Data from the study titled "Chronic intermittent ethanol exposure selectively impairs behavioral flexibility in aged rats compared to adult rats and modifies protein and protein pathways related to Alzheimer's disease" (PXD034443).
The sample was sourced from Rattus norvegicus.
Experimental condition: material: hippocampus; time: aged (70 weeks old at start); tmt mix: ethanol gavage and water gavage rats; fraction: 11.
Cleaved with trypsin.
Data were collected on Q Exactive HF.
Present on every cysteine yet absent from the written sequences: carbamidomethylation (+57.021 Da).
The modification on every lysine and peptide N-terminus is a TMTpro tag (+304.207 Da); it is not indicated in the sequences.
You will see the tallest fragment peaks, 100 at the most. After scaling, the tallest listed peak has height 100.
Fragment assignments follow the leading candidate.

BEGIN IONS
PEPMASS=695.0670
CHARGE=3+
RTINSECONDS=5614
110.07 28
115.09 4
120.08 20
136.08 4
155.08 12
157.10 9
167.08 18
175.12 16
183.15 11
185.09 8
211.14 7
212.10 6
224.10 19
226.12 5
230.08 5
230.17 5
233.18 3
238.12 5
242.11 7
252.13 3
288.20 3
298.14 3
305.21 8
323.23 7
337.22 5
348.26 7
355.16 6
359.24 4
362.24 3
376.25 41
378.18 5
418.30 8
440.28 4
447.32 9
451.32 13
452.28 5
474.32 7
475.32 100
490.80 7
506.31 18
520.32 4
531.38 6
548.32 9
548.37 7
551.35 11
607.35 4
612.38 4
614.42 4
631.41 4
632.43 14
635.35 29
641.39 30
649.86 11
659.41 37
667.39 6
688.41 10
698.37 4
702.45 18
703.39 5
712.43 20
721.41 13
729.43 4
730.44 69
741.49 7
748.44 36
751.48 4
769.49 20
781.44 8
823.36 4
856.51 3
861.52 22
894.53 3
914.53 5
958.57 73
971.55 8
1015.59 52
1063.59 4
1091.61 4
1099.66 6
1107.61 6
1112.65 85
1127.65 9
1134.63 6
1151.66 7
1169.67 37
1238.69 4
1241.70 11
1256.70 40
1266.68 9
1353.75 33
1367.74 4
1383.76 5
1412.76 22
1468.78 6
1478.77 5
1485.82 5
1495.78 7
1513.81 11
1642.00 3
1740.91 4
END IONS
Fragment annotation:
* 120.08 = immonium F
* 155.08 = int. GP
* 157.10 = int. PS-28
* 167.08 = int. PS-18
* 175.12 = y1
* 183.15 = int. PL-28
* 185.09 = int. PS
* 211.14 = int. PL
* 212.10 = int. GPG
* 224.10 = int. PSG-18
* 242.11 = int. PSG
* 252.13 = int. PGP
* 288.20 = y2
* 305.21 = whole tag
* 348.26 = a1
* 359.24 = y3
* 376.25 = b1
* 447.32 = a2
* 475.32 = b2
* 506.31 = y4
* 548.32 = y10-17^2+
* 607.35 = int. PGPLLE
* 631.41 = a4
* 635.35 = y5
* 641.39 = b4-18
* 659.41 = b4
* 702.45 = a5
* 712.43 = b5-18
* 730.44 = b5
* 748.44 = y6
* 861.52 = y7
* 914.53 = b7
* 958.57 = y8
* 971.55 = b8
* 1015.59 = y9
* 1107.61 = b10-18
* 1112.65 = y10
* 1151.66 = y11-18
* 1169.67 = y11
* 1238.69 = y12-18
* 1256.70 = y12
* 1353.75 = y13
Sequences that fit:
1) AVPSAPSGPGPLLEFALR | very strong
Precursor error: -0.3 ppm; Cleavages seen: 16 of 17; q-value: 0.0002; Protein match: FHF complex subunit HOOK-interacting protein 1B (Fhip1b, Q66H54); Neutral mass: 2082.179 Da; Order taken from the database: P3-S4